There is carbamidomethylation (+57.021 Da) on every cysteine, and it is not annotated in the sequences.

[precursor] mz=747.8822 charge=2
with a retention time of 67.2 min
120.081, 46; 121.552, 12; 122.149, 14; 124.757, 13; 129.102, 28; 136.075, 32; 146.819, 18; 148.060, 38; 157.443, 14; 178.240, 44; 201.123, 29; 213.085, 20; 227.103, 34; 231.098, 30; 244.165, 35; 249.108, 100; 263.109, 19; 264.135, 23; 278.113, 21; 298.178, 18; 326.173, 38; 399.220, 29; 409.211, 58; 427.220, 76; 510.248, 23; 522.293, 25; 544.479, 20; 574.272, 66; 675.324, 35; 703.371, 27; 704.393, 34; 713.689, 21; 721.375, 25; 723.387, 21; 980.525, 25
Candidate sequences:
- ETLTLYVTPEVTE	0.99
Modified residues: none | Mass error: -0.2 ppm | Backbone bonds with an ion: 6 of 12 | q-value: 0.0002 | Source protein: Serine protease HTRA2, mitochondrial (HTRA2, O43464) | Species: Homo sapiens | Order not shown by the fragments: E1-T2, L3-Y6, P9-V11
What each peak is: 249.108 y2; 427.220 b4-H2O; 574.272 y5; 326.173 b3-H2O; 148.060 y1; 675.324 y6; 227.103 PE internal; 136.075 imm. Y; 231.098 b2; 201.123 VT internal; 703.371 b6-H2O; 721.375 b6; 213.085 b2-H2O; 298.178 VTP internal

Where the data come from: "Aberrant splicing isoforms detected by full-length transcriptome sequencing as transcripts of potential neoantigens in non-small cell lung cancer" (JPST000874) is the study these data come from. The material is from Homo sapiens. Full-length cDNA long-read sequencing of lung adenocarcinoma cell lines was used to catalogue aberrant splicing isoforms and potential neoantigens. Shotgun proteomics of 11 non-small cell lung cancer cell lines, searched against cell-line-specific isoform databases, validated translation of isoform-specific peptides. Cell lysates digested with Lys-C/trypsin using phase-transfer surfactant protocol, peptides fractionated into eight SCX-StageTip fractions, desalted; nanoLC C18 (acetic acid/ACN gradient) on Orbitrap Fusion Lumos, HCD data-dependent MS2. The sample was digested using trypsin. The experiment used Orbitrap Fusion Lumos as its mass spectrometer.